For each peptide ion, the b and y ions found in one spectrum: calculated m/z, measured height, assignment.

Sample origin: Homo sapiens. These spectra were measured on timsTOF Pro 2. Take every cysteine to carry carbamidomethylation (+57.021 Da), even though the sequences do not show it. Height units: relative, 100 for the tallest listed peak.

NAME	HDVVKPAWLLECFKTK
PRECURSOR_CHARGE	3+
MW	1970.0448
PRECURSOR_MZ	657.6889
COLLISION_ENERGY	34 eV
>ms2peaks
451.230 : 77 <b4>
467.251 : 100 <b8^2+>
523.793 : 73 <b9^2+>
579.325 : 49 <b5>
580.335 : 93 <b10^2+>
612.826 : 77 <y9^2+>
683.354 : 66 <y5>
812.397 : 77 <y6>
859.987 : 57 <y14^2+>
862.453 : 60 <b14^2+>
917.500 : 79 <y15^2+>
925.481 : 71 <y7>
933.494 : 16 <b8>
1038.565 : 50 <y8>
1392.734 : 95 <y11>

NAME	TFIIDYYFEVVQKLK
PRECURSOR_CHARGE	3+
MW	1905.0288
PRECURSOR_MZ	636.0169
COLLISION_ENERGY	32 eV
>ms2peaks
249.123 : 50 <b2>
362.207 : 21 <b3>
388.292 : 42 <y3>
475.292 : 60 <b4>
516.350 : 88 <y4>
577.334 : 56 <y9^2+>
590.318 : 69 <b5>
615.419 : 35 <y5>
714.487 : 39 <y6>
716.380 : 63 <y11^2+>
772.922 : 75 <y12^2+>
829.464 : 75 <y13^2+>
843.530 : 59 <y7>
902.998 : 100 <y14^2+>
990.598 : 43 <y8>
1316.725 : 48 <y10>
1431.752 : 63 <y11>

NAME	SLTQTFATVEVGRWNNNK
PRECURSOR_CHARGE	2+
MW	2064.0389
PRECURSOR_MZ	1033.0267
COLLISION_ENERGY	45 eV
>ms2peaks
675.321 : 42 <y5>
749.383 : 94 <b7>
888.443 : 81 <y7>
1078.542 : 74 <b10>
1116.554 : 69 <y9>
1215.623 : 30 <y10>
1316.671 : 100 <y11>
1390.733 : 98 <b13>

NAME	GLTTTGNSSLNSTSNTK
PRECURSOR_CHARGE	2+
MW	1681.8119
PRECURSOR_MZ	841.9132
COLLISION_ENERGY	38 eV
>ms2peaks
272.160 : 93 <b3>
362.203 : 51 <y3>
449.235 : 43 <y4>
550.283 : 25 <y5>
637.315 : 29 <y6>
645.320 : 39 <b7>
732.352 : 52 <b8>
751.358 : 39 <y7>
864.442 : 65 <y8>
932.468 : 49 <b10>
951.474 : 67 <y9>
1038.506 : 52 <y10>
1046.511 : 100 <b11>
1152.549 : 42 <y11>
1209.571 : 28 <y12>
1310.618 : 36 <y13>

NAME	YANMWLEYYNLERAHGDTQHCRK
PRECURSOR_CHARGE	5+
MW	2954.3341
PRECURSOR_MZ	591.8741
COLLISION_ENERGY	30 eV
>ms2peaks
349.151 : 29 <b3>
501.233 : 86 <y8^2+>
600.303 : 35 <y4>
666.270 : 52 <b5>
683.331 : 100 <y11^2+>
804.395 : 70 <y13^2+>
829.410 : 77 <y6>
861.416 : 76 <y14^2+>
909.419 : 45 <b14^2+>
1024.479 : 96 <y16^2+>
1071.460 : 39 <b8>
1089.001 : 80 <y17^2+>

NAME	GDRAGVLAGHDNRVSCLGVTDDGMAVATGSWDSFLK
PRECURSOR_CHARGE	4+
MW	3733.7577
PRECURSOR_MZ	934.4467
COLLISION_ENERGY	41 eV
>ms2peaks
260.197 : 43 <y2>
407.265 : 30 <y3>
494.297 : 32 <y4>
609.324 : 27 <y5>
706.848 : 64 <y13^2+>
795.404 : 33 <y6>
833.397 : 56 <b16^2+>
882.436 : 33 <y7>
934.485 : 100 <b10>
939.457 : 56 <y8>
967.984 : 18 <b19^2+>
1040.505 : 36 <y9>
1111.542 : 79 <y10>
1133.535 : 39 <b22^2+>
1162.046 : 39 <b23^2+>
1163.555 : 18 <b12>
1210.610 : 14 <y11>
1227.566 : 41 <b24^2+>
1263.085 : 37 <b25^2+>
1281.647 : 30 <y12>
1312.619 : 10 <b26^2+>
1319.656 : 26 <b13>
1348.137 : 30 <b27^2+>
1412.688 : 36 <y13>

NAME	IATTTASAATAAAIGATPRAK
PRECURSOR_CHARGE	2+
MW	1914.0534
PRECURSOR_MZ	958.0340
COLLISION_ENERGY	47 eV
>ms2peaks
471.304 : 62 <y4>
488.271 : 54 <b5>
559.309 : 45 <b6>
572.352 : 68 <y5>
643.389 : 42 <y6>
646.341 : 92 <b7>
700.410 : 65 <y7>
717.378 : 37 <b8>
788.415 : 72 <b9>
813.494 : 77 <y8>
884.531 : 62 <y9>
889.463 : 67 <b10>
955.568 : 52 <y10>
960.500 : 100 <b11>
1026.605 : 68 <y11>
1031.537 : 42 <b12>
1102.574 : 68 <b13>
1127.653 : 36 <y12>
1198.690 : 39 <y13>
1215.658 : 51 <b14>
1269.727 : 45 <y14>
1356.759 : 49 <y15>
1427.797 : 27 <y16>
1528.844 : 7 <y17>

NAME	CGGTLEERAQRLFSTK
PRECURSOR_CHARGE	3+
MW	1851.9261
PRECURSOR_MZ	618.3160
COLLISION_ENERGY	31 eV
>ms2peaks
275.081 : 39 <b3>
335.193 : 50 <y3>
553.825 : 48 <y9^2+>
595.345 : 39 <y5>
618.255 : 30 <b6>
618.346 : 100 <y10^2+>
682.868 : 4 <y11^2+>
739.410 : 48 <y12^2+>
747.298 : 16 <b7>
803.394 : 71 <b14^2+>
818.444 : 50 <y14^2+>
846.955 : 60 <y15^2+>
853.918 : 71 <b15^2+>
950.542 : 22 <y8>

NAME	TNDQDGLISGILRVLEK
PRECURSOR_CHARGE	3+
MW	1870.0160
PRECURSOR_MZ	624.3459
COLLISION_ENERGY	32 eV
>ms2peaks
216.098 : 52 <b2>
331.125 : 98 <b3>
389.239 : 72 <y3>
464.303 : 77 <y8^2+>
507.819 : 57 <y9^2+>
564.361 : 100 <y10^2+>
574.210 : 48 <b5>
620.903 : 51 <y11^2+>
631.232 : 15 <b6>
649.414 : 38 <y12^2+>
706.927 : 47 <y13^2+>
741.899 : 58 <b14^2+>
757.493 : 46 <y6>
770.956 : 33 <y14^2+>
828.470 : 47 <y15^2+>
870.577 : 34 <y7>
885.491 : 67 <y16^2+>
927.599 : 38 <y8>
1014.631 : 53 <y9>